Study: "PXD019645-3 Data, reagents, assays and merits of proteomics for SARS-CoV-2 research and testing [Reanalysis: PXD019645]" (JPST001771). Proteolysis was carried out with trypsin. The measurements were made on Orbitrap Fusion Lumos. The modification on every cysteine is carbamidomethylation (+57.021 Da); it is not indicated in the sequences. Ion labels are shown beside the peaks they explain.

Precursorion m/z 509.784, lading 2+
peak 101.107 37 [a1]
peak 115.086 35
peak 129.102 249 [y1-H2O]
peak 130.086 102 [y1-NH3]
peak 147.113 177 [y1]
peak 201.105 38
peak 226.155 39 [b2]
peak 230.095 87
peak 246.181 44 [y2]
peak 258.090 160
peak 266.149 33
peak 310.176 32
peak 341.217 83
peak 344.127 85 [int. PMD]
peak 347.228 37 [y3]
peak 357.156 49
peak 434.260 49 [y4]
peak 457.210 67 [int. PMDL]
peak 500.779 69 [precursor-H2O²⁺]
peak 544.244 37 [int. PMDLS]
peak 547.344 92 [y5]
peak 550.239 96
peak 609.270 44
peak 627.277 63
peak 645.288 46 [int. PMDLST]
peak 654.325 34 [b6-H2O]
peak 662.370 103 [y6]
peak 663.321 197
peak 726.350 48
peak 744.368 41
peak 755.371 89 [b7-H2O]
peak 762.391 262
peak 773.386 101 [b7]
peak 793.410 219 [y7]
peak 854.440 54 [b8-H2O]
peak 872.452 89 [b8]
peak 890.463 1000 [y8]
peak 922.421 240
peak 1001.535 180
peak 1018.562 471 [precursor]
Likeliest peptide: KPMDLSTVK
Est. probability: 0.99
Mods: none | Molecular formula: C44H79N11O14S | Calculated mass: 1017.5529 Da | Explained intensity: 66% | Bond coverage: 8 of 8 | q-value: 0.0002 | Measured neutral mass: 1017.553 Da | Residues whose order the peaks leave open: none